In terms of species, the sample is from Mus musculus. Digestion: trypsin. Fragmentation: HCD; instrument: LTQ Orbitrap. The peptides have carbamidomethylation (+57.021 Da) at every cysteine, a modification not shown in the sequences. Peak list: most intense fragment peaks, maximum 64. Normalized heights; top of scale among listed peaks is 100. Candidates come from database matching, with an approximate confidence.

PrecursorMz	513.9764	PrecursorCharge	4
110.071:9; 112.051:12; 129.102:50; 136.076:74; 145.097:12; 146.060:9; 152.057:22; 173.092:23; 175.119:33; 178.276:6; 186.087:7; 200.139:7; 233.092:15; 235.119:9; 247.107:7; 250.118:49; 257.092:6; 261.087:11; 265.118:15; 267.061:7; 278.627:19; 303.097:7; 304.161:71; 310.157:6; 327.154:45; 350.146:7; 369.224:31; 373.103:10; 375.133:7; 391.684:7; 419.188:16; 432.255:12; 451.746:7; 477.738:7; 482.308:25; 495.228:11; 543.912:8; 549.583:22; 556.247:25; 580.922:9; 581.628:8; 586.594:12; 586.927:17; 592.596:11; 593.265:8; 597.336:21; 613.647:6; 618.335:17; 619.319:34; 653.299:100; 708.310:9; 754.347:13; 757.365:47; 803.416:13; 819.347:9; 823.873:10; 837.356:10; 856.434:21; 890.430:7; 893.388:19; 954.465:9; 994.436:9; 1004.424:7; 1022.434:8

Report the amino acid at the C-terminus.
R = arginine.

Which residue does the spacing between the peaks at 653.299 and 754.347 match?
It works out to 101.048, which fits threonine (T) (residue mass 101.048).

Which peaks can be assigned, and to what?
ion	m/z
y1	175.119
y2	304.161
y3	419.188
y4	556.247
y4^2+	278.627
y4^3+	186.087
y5	653.299
y5^2+	327.154
y6	754.347
y12^3+	495.228
y13^2+	823.873
y13^3+	549.583
y14^3+	592.596
b2-17	261.087
a2	250.118
int PH	235.119
int PHD	350.146
Imm-H	110.071
Imm-Y	136.076

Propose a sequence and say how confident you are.
* NYEYCRLDGQTPHDER 0.99